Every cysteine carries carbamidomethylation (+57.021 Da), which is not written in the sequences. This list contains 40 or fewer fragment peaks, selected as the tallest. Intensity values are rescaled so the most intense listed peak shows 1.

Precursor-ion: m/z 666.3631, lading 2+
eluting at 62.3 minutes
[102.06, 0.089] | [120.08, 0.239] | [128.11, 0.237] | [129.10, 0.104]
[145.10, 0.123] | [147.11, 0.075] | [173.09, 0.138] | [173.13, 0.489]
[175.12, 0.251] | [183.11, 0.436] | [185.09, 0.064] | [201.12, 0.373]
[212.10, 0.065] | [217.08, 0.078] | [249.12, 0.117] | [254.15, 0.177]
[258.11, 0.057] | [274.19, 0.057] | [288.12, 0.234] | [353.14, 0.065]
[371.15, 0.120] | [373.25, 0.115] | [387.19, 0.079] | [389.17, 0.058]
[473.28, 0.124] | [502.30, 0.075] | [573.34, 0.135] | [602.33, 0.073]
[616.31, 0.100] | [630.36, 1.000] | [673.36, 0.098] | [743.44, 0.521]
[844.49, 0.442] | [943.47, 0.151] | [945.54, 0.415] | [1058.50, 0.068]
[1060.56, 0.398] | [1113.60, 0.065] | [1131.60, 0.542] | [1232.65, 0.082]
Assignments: y1 +R = 175.12, y2 +V = 274.19, y3 +V = 373.25, y4 +E = 502.30, y5 +A = 573.34, y6 +G = 630.36, y7 +L = 743.44, y8 +T = 844.49, y9 +T = 945.54, y10 +D = 1060.56, y11 +A = 1131.60, y12 +T = 1232.65, b2 +VT = 201.12, b4 +AD = 387.19, y11-H2O = 1113.60, b2-H2O = 183.11, b3-H2O = 254.15, a2 = 173.13, internal TA-CO = 145.10, internal TA = 173.09, internal DT = 217.08, internal GAE = 258.11, internal TAD = 288.12, internal TADT = 389.17, imm. E = 102.06
Likeliest peptide: VTADTTLGAEVVR
P(correct): 99%
Mods: none
Molecular formula: C56H98N16O21
Monoisotopic mass: 1330.7092 Da
Mass error: +1.8 ppm
Taxon: Chlorella vulgaris
Stretches of unproven order: none

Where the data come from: Sample: Chlorella vulgaris. Experimental condition: material: whole cells; treatment: spark discharge; extract: pellet; time: directly processed. Protein cleavage by trypsin. Run on Q Exactive, fragmented with HCD.